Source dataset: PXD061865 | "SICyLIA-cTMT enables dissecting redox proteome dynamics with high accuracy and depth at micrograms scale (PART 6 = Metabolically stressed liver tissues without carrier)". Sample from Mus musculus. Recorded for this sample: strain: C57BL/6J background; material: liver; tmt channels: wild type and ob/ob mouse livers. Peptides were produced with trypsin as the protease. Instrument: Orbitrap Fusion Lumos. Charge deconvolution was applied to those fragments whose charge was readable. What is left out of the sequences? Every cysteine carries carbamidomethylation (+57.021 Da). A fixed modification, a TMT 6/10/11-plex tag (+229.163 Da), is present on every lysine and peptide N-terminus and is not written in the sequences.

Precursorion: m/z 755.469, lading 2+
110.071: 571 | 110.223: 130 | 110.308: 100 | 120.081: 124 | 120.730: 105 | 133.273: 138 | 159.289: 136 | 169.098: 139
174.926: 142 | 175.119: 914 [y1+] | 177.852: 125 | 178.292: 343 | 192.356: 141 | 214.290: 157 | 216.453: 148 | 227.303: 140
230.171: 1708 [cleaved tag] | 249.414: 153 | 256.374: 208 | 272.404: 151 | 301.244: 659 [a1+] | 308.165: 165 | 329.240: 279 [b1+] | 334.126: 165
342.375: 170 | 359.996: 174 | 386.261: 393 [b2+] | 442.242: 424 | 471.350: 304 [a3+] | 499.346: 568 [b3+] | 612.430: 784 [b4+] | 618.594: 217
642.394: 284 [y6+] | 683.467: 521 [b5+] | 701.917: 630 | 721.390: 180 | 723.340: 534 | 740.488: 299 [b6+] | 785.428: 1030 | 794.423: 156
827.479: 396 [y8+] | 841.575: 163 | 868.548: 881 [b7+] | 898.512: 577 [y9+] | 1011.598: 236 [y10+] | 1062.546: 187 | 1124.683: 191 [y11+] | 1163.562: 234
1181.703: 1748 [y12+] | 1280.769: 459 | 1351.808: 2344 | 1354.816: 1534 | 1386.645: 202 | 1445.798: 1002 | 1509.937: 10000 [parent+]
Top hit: VGLLAGQPAVTVR (prob. 0.99)
Modifications: only the fixed ones
Explained intensity: 61%
Backbone bonds with an ion: 8 of 12
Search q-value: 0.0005
Measured neutral mass: 1508.923 Da